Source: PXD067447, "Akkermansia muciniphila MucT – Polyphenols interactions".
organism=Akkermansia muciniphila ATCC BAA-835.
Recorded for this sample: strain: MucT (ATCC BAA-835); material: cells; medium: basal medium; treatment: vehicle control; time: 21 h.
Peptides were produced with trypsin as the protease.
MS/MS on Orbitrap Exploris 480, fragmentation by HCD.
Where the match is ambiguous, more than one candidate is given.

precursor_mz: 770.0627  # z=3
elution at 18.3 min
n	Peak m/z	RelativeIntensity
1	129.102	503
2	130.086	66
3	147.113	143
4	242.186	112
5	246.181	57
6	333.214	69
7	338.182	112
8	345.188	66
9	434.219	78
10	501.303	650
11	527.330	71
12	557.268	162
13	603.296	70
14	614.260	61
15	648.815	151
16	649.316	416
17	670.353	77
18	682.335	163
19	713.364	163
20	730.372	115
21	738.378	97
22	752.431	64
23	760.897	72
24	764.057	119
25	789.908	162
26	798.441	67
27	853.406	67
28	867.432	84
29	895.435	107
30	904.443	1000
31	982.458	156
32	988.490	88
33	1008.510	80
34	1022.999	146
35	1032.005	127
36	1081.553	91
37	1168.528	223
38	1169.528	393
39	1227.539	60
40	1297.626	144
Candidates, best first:
1. STRPDIKLGIC(pam)GEHGGDPASVK (70%)
2. something unlisted (30%)
Precursor neutral mass: 2307.166 Da
What each peak is: [(129.102, "y1-H2O"), (130.086, "y1-NH3"), (147.113, "y1"), (242.186, "IK internal"), (246.181, "y2"), (333.214, "y3"), (345.188, "b3"), (434.219, "y9^2"), (501.303, "y5"), (557.268, "b5"), (670.353, "b6"), (730.372, "y8"), (764.057, "parent-H2O^3"), (789.908, "b14^2"), (798.441, "b7"), (867.432, "y9"), (895.435, "b17-H2O^2"), (904.443, "b17^2"), (988.490, "b19^2"), (1022.999, "b20-H2O^2"), (1032.005, "b20^2"), (1227.539, "y12")]